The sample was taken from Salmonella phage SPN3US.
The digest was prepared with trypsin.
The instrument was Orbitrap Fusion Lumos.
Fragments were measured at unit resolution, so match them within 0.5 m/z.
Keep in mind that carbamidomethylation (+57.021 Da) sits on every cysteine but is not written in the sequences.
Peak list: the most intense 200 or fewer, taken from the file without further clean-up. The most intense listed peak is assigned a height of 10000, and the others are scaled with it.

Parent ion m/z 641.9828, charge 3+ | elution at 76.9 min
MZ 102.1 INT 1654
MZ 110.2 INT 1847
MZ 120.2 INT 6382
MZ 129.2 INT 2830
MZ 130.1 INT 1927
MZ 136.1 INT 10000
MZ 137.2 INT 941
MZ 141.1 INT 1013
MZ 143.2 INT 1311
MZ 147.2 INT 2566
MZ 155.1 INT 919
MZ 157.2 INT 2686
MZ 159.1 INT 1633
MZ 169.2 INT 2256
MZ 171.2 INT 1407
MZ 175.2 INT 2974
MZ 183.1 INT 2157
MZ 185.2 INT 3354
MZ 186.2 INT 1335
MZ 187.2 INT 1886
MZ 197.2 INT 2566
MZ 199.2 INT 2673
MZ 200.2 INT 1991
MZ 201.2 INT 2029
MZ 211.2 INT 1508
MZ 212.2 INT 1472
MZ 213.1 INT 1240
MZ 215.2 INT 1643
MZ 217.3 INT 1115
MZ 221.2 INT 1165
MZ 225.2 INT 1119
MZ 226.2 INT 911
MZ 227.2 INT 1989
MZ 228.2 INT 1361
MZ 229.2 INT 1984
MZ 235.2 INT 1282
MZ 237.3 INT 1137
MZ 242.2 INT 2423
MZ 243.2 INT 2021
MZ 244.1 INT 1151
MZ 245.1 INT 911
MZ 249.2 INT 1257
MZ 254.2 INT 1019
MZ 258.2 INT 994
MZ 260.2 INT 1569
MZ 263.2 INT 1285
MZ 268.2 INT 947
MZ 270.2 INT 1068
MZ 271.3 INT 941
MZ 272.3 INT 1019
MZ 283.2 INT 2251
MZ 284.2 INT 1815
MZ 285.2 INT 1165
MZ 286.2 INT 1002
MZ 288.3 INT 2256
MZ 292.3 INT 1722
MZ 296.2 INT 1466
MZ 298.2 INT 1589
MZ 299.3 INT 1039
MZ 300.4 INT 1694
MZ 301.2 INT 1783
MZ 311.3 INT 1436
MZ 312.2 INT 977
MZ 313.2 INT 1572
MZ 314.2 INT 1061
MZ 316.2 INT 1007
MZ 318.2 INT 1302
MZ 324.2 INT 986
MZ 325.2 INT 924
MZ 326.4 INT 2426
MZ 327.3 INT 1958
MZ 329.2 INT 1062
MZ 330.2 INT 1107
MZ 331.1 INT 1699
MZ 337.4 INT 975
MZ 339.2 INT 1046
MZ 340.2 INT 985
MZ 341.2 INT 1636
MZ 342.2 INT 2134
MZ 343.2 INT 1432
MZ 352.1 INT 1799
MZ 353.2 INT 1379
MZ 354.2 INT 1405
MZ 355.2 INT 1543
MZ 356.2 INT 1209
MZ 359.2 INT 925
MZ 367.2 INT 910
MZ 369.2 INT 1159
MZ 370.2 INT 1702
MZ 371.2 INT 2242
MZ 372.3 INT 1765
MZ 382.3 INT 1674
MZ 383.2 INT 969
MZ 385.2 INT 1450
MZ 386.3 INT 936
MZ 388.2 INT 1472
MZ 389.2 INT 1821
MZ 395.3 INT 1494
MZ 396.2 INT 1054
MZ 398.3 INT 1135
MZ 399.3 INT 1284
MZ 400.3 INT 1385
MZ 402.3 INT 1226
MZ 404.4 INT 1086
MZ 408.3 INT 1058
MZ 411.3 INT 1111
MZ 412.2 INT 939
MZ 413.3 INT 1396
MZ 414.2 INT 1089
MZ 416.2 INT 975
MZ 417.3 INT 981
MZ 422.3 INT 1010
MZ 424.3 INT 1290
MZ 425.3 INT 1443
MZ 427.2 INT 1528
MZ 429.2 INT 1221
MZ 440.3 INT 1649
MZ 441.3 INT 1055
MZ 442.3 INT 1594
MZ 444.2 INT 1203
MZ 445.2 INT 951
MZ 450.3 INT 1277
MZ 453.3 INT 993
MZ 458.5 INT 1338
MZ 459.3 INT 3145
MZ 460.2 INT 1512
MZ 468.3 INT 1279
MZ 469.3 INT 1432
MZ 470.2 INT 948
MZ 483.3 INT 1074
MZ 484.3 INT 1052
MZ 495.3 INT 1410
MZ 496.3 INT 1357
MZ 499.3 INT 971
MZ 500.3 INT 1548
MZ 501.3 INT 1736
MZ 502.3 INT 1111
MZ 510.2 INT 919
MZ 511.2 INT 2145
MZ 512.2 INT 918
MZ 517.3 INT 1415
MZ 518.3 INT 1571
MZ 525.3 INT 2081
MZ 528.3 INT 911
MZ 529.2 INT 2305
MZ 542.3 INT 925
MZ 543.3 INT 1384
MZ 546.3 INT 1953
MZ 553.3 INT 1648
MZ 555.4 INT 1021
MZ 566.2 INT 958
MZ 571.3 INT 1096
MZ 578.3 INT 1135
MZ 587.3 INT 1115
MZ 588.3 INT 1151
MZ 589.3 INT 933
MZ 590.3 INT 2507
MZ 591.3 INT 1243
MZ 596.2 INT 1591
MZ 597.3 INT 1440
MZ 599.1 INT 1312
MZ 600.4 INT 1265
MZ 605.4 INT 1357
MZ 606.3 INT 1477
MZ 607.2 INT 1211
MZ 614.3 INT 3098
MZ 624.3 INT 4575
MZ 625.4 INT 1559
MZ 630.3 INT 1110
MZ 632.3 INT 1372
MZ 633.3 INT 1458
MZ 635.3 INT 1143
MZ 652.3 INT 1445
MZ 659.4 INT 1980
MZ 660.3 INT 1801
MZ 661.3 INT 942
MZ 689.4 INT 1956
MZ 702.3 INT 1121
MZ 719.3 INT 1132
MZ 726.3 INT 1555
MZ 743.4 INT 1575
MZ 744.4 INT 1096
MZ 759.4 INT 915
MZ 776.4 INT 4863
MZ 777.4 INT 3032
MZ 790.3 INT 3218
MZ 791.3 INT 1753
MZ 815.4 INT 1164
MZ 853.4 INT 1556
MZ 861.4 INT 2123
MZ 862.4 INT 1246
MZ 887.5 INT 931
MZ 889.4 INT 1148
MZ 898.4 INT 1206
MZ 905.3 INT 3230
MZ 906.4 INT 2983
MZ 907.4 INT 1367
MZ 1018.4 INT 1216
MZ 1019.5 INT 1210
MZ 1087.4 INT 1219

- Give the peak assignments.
  147.2 y1 +K; 260.2 y2 +I; 388.2 y3 +Q; 459.3 y4 +A; 590.3 y5 +M; 776.4 y7 +GE; 905.3 y8 +E; 185.2 b2 +LA; 355.2 b4 +GI; 469.3 b5 +N; 743.4 b7 +NC; 157.2 a2; 242.2 b3 or y2-H2O; 136.1 Imm-Y; 777.4 y7 iso1

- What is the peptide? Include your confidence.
  1. LAGINNCYLEGEMAQIK (0.99)

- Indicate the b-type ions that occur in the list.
  b2, b4, b5 and b7.

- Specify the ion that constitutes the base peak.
  m/z 136.1 represents Imm-Y, namely the immonium ion of tyrosine.

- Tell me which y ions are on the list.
  y1, y2, y3, y4, y5, y7 and y8.